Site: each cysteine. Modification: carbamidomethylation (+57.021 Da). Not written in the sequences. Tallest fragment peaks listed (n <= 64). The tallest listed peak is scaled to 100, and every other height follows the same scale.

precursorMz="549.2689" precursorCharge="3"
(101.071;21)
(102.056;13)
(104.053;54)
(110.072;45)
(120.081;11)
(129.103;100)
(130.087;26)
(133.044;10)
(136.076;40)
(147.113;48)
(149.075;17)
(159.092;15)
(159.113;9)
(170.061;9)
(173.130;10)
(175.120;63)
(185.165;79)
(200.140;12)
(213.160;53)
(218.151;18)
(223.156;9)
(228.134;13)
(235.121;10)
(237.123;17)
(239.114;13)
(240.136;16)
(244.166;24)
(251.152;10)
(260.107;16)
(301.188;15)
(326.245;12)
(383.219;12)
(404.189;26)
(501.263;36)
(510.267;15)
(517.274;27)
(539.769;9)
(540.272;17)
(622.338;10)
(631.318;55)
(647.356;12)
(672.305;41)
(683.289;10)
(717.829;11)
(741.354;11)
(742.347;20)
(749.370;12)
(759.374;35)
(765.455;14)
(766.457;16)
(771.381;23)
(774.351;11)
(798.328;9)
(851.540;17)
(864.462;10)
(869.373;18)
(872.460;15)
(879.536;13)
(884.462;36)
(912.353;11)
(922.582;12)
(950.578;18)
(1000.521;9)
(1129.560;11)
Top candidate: MQEKEQLQNLNDR
P(correct): 0.99
Formula: C66H112N22O25S | Error: -2.5 ppm | Bonds covered: 9 of 12 | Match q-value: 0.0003 | Source protein: IF rod domain-containing protein (DPMN_107716, A0A9D4QLA8) | Position in protein: 46-58 | Measured neutral mass: 1644.785 Da
Assigned peaks: 101.071 imm Q; 102.056 imm E; 104.053 imm M; 175.120 y1; 260.107 b2; 404.189 y3; 517.274 y4; 631.318 y5; 742.347 y6-NH3; 749.370 y12-NH3 2+; 759.374 y6; 774.351 b6; 872.460 y7; 1000.521 y8; 1129.560 y9

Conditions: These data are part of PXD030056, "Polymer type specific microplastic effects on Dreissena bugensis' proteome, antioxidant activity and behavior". Material from Dreissena rostriformis bugensis was analysed. The sample: material: digestive gland. The digesting enzyme was trypsin. The experiment used Q Exactive HF-X as its mass spectrometer.